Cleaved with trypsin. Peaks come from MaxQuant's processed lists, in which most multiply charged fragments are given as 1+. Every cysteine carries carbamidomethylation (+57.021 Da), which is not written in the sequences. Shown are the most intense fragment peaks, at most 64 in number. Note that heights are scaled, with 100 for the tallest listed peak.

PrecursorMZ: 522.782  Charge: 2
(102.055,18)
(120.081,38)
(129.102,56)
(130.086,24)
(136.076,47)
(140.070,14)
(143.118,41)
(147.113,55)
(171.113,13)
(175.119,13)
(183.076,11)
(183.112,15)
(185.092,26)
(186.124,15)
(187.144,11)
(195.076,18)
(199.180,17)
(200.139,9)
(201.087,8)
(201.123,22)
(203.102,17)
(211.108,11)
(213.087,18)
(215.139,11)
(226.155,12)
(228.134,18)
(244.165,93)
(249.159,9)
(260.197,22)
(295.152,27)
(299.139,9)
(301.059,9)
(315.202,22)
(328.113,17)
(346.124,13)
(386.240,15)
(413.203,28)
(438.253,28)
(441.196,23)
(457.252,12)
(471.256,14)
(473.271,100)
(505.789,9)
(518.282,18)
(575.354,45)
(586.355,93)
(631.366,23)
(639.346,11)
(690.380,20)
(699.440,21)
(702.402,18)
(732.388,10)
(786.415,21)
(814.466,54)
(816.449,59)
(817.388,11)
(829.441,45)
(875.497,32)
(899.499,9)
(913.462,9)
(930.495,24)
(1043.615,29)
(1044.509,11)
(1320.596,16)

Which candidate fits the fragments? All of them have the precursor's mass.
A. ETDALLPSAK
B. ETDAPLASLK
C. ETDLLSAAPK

Select C (ETDLLSAAPK). b and y ions matched in the spectrum: 4 for A, 5 for B and 9 for C.

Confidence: confident, 99%
Matched peaks:
y_5+: 473.271
y_2+: 244.165
y_6+: 586.355
y_1-H2O+: 129.102
y_1+: 147.113
y_8+: 814.466
y_1-NH3+: 130.086
b_4-H2O+: 441.196
y_3+: 315.202
y_7+: 699.440
y_5-H2O++: 228.134
a_1+: 102.055
b_2-H2O+: 213.087
b_3-H2O+: 328.113
a_2+: 203.102
y_4+: 386.240
b_3+: 346.124
y_2-H2O+: 226.155